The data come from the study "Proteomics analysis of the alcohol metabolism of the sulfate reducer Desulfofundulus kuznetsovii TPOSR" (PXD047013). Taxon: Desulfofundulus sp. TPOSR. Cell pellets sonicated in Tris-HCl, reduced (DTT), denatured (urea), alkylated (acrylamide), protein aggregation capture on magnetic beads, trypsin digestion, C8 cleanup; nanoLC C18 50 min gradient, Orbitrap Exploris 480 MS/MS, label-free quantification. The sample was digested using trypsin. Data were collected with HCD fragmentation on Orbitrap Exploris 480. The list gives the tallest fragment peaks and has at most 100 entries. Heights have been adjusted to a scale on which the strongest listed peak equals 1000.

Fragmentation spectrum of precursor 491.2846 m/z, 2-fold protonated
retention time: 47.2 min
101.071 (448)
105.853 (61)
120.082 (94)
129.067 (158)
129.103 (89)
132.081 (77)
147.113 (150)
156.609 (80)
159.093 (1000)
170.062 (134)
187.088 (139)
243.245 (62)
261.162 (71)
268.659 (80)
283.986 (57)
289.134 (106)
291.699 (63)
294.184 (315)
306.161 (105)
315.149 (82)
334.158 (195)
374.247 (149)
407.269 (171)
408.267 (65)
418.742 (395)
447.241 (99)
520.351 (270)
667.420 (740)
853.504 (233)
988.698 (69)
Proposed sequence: GAWFLLFK (99%)
PTMs: none
Chemical formula: C52H72N10O9
Theoretical neutral mass: 980.5484 Da
Mass error: +6.4 ppm
Matched intensity: 83%
Neutral mass: 980.555 Da
Residues the ladder does not order: G1-A2
Peak labels: a2 101.071 | imm. F 120.082 | b2 129.067 | y1-H2O 129.103 | y1 147.113 | imm. W 159.093 | internal-FL 261.162 | y2 294.184 | internal-WF-CO 306.161 | b3 315.149 | internal-WF 334.158 | internal-FLL 374.247 | y3 407.269 | y6-NH3^2 418.742 | internal-WFL 447.241 | y4 520.351 | y5 667.420 | y6 853.504